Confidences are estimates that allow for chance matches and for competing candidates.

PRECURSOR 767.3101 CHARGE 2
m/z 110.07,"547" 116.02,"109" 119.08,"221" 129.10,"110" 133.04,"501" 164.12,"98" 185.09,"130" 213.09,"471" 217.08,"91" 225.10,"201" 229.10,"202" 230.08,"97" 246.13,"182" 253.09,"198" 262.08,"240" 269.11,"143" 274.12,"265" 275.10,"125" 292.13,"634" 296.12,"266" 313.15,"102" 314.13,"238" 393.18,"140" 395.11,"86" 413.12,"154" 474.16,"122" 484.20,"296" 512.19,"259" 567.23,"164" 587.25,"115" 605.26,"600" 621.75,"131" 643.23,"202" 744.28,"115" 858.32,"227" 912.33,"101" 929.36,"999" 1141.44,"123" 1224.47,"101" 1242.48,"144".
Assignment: VC(+57.02)DHMTNAPDTC(+57.02)I
How sure: 99%
Modifications: carbamidomethylation on C2 and carbamidomethylation on C12; Elemental formula: C60H96N18O23S3; Backbone bonds with an ion: 7 of 12; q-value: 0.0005; Measured neutral mass: 1532.606 Da; Residues the ladder does not order: V1-H4, P9-D10, C12-I13
Interpreted peaks: y2 at 292.13, y3 at 393.18, y5 at 605.26, b4 at 512.19, b5 at 643.23, b6 at 744.28, b7 at 858.32, b8 at 929.36, b10 at 1141.44, b11 at 1242.48, b11^2+ at 621.75, y2-18 at 274.12, y5-18 at 587.25, b8-17 at 912.33, b11-18 at 1224.47, a4 at 484.20, int. PD-28 at 185.09, int. PD at 213.09, int. DT at 217.08, int. DH-28 at 225.10, int. DH at 253.09, int. TC(+57.02) at 262.08, int. HM at 269.11, int. PDT-18 at 296.12, int. PDT at 314.13, int. C(+57.02)DH at 413.12, int. PDTC(+57.02) at 474.16, imm H at 110.07, imm C(cam) at 133.04

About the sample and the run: Sample organism: Brugia malayi. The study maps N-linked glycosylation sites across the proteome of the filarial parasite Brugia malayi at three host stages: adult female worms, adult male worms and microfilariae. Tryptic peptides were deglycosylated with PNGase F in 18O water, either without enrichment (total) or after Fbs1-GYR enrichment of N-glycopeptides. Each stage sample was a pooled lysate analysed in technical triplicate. The sample: material: microfilariae; time: microfilariae; treatment: PNGase F deglycosylation in 18O water; extract: total tryptic peptides (no enrichment). The enzyme used for digestion was trypsin. Run on Q Exactive, fragmented with HCD.